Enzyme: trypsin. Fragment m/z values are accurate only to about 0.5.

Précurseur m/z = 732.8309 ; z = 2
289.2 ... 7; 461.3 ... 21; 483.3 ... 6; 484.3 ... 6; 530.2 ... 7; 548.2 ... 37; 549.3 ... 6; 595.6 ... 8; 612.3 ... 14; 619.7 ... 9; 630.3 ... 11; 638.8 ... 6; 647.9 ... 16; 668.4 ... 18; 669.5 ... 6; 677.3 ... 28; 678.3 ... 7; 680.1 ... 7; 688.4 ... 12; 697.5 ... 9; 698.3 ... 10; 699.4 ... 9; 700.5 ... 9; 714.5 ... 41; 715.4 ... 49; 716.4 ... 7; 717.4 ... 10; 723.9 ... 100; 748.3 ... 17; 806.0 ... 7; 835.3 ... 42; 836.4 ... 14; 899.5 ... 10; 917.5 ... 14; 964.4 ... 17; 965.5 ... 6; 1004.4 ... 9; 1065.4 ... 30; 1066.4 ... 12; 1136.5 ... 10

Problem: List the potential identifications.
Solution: GLSAATESAESGDNR
Confidence: 99%

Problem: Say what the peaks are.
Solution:
- y2, 289.2
- y4, 461.3
- b6-18, 483.3
- b6-17, 484.3
- y5-18, 530.2
- y5, 548.2
- y5 M+1, 549.3
- b7-18, 612.3
- b7, 630.3
- y13-18^2, 638.8
- y13^2, 647.9
- y6, 677.3
- y6 M+1, 678.3
- b8, 717.4
- p-18^2, 723.9
- y7, 748.3
- y8, 835.3
- y8 M+1, 836.4
- b10-18, 899.5
- b10, 917.5
- y9, 964.4
- y9 M+1, 965.5
- b11, 1004.4
- y10, 1065.4
- y10 M+1, 1066.4
- y11, 1136.5

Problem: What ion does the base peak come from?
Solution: Identity of m/z 723.9: p-18^2 - the whole peptide after loss of water.

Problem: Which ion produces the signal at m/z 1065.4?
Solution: m/z 1065.4 represents y10, namely the last 10 residues (TESAESGDNR), charge 1+.

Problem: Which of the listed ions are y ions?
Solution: y2, y4, y5, y6, y7, y8, y9, y10, y11 and y13.